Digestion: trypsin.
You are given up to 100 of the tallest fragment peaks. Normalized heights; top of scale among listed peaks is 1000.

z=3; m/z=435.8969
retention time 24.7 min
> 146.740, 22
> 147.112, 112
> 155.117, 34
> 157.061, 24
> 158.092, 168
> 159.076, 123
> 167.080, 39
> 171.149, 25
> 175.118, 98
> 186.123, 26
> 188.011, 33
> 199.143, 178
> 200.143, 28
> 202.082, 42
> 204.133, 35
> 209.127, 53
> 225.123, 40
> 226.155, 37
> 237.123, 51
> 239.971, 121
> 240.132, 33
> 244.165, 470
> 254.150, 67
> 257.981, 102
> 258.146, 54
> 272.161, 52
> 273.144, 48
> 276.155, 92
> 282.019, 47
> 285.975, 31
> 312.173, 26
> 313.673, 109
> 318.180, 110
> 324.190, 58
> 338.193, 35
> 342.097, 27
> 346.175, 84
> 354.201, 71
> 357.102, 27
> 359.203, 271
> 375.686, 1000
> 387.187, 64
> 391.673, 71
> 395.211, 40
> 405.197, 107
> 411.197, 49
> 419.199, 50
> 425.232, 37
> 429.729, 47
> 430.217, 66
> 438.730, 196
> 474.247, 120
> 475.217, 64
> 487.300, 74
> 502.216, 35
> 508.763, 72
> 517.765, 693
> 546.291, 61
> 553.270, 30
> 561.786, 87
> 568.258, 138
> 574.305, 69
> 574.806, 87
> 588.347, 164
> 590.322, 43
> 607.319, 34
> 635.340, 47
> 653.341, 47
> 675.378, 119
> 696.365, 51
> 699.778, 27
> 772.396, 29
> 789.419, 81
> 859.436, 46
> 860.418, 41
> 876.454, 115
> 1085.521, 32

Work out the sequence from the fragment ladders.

The uncharged mass of the precursor at m/z 435.8969 (3+) is 1304.669 Da.

Starting from water plus a proton (19.018), the y series reads from the C-terminus:
y1 175.118: +156.100 = R
y3 359.203: +184.085 = tentatively P + S, order unknown
y4 487.300: +128.097 = K
y5 588.347: +101.047 = T
y6 675.378: +87.031 = S
y7 789.419: +114.041 = N
y8 876.454: +87.035 = S
Delta mass, final y ion to intact peptide (MH+): 429.22 = a gap that this step does not resolve

In the b series, reading runs from the N-terminus and begins at a proton (1.007):
b1 159.076: +158.069 = T with the terminal +57.02
b2 272.161: +113.085 = L/I

The complement of y 876.454 lies 158.07 from b 272.161: tentatively A + S, or G + T, order unknown

These steps get as far as (+57.02)-TL(158.07 Da)SNSTK(184.085 Da)R, leaving the gaps open. L is written for L/I.

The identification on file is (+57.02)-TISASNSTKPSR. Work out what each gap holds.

The gap of 158.07 is SA, calculated 158.069.
The gap of 184.085 is PS, calculated 184.085.
Whole peptide: calculated 1304.668 Da, measured 1304.669.

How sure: 85%
Annotation:
517.765: y10^2+
244.165: a2
359.203: y3
438.730: y8^2+
158.092: y1-17
588.347: y5
159.076: b1
474.247: b9^2+
675.378: y6
876.454: y8
175.118: y1
574.806: y11^2+ isotope
789.419: y7
487.300: y4
508.763: y10-18^2+
574.305: y11^2+
254.150: b2-18
430.217: p-17^3+
272.161: b2
429.729: y8-18^2+
653.341: p^2+
859.436: y8-17
202.082: int SN
395.211: y7^2+
226.155: int KP
338.193: y6^2+
772.396: y7-17